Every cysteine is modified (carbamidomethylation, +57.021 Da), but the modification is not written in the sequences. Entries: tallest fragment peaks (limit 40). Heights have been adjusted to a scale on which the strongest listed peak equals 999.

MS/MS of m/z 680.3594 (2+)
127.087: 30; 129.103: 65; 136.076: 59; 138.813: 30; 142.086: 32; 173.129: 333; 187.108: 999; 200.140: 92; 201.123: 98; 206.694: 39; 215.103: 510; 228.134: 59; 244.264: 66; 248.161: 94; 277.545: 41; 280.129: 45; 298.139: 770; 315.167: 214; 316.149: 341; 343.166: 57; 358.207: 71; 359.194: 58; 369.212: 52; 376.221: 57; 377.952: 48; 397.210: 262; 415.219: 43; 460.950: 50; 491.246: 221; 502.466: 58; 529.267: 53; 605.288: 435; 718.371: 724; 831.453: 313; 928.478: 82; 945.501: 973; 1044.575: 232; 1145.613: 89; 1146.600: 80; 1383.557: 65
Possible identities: {"N(+0.98)VTVNILNDQTK": "99%"}
PTMs: deamidation on N1
Elemental formula: C57H98N16O22
Protein's organism: Homo sapiens
Neutral mass: 1358.704 Da
Residues the ladder does not order: N1-V2, T11-K12
Annotation: 248.161 (y2), 376.221 (y3), 491.246 (y4), 605.288 (y5), 718.371 (y6), 831.453 (y7), 945.501 (y8), 1044.575 (y9), 1145.613 (y10), 215.103 (b2), 316.149 (b3), 415.219 (b4), 529.267 (b5), 129.103 (y1-H2O), 358.207 (y3-H2O), 359.194 (y3-NH3), 928.478 (y8-NH3), 298.139 (b3-H2O), 397.210 (b4-H2O), 187.108 (a2), 173.129 (int. VT-CO), 200.140 (int. NI-CO), 201.123 (int. VT), 228.134 (int. NI), 315.167 (int. TVN)

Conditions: The biological material was derived from Homo sapiens. Cleavage enzyme: trypsin. Fragmented using HCD.